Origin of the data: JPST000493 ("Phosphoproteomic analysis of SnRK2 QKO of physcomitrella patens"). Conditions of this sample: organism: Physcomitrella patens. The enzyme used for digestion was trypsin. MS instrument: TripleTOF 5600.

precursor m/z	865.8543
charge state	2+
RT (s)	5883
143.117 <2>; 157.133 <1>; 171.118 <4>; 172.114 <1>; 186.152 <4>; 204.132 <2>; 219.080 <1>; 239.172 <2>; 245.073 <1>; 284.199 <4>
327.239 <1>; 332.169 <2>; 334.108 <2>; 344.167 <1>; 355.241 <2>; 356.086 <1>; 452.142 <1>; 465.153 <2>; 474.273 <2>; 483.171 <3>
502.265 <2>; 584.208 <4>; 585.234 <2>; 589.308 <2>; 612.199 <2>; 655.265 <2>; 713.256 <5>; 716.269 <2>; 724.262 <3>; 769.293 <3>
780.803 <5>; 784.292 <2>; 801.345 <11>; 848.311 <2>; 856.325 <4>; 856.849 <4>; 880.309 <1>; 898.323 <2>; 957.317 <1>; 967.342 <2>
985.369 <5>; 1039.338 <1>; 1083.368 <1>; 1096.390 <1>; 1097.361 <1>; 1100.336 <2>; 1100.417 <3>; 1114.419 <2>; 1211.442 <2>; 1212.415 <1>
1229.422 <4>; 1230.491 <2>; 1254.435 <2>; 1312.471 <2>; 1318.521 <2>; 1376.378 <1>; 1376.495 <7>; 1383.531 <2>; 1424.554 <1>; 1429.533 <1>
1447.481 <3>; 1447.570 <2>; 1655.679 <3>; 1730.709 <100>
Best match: GILAM[Oxidation]DESNATC[Glutathione]GK - strong
Chemical formula: C66H111N19O29S3; Precursor error: -1.0 ppm; Matched intensity: 67%; Cleavages seen: 10 of 13; Measured neutral mass: 1729.694 Da
Peaks accounted for: 143.117 is a2, 204.132 is y2, 284.199 is b3, 327.239 is a4, 334.108 is internal-AM[Oxidation]D, 355.241 is b4, 474.273 is a5, 502.265 is b5, 713.256 is y4, 724.262 is y11 2+, 780.803 is y12 2+, 784.292 is y5, 856.849 is precursor-H2O 2+, 898.323 is y6, 967.342 is y7-H2O, 985.369 is y7, 1096.390 is y8-H2O, 1114.419 is y8, 1211.442 is y9-H2O, 1212.415 is y9-NH3, 1229.422 is y9, 1312.471 is y10-CH4SO, 1376.495 is y10, 1655.679 is y13-H2O, 1730.709 is precursor